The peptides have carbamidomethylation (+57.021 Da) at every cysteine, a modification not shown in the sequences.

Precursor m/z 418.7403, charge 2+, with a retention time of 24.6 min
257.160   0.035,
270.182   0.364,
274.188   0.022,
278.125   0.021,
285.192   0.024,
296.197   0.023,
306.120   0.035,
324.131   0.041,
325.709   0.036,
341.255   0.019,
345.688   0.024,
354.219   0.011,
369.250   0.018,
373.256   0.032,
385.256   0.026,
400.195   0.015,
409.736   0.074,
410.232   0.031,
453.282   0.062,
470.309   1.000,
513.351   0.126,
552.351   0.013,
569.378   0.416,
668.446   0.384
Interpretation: EGHPLRK (likely, 80%)
Precursor neutral mass: 835.466 Da
Annotated peaks: 513.351 [y(4)], 409.736 [parent-H2O^2+], 324.131 [b(3)], 325.709 [y(5)^2+], 306.120 [b(3)-H2O], 410.232 [parent-NH3^2+], 345.688 [b(6)^2+], 354.219 [y(6)^2+]

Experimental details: Digestion of the proteins employed trypsin. Measured on Orbitrap Exploris 480 (HCD).